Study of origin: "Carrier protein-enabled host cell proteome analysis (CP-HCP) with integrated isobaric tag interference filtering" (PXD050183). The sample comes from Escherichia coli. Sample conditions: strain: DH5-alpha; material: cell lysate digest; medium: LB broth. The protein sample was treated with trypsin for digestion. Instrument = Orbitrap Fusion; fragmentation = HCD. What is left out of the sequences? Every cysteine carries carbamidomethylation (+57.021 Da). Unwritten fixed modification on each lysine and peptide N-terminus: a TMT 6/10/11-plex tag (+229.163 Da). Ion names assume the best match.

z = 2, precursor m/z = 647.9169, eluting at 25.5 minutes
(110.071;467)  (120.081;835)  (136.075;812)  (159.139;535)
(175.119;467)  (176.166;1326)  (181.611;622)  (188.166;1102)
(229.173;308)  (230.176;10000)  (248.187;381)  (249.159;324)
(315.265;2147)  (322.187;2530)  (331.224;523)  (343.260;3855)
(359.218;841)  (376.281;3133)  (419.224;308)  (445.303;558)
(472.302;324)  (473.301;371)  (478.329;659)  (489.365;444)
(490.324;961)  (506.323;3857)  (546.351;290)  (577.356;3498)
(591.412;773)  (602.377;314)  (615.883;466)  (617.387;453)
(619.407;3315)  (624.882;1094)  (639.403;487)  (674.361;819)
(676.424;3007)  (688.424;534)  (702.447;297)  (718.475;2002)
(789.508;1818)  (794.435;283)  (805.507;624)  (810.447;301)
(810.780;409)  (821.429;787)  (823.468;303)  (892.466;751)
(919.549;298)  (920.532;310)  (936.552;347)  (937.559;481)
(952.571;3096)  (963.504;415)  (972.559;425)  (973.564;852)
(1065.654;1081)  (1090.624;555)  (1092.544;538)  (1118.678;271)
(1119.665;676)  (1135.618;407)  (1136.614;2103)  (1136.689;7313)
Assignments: [(136.075, "Imm-Y"), (315.265, "a1"), (343.260, "b1"), (376.281, "y1"), (473.301, "y2-NH3"), (478.329, "a2"), (490.324, "y2"), (506.323, "b2"), (577.356, "y3"), (591.412, "a3"), (619.407, "b3"), (639.403, "precursor-NH3++"), (676.424, "y4"), (718.475, "b4"), (789.508, "y5"), (805.507, "b5"), (919.549, "b6"), (952.571, "y6")]
Sequence: LYIVSNK
Match confidence: 0.99
Mods: only the fixed ones
Monoisotopic mass: 1293.8062 Da
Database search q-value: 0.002
Protein's organism: Escherichia coli
Order not shown by the fragments: none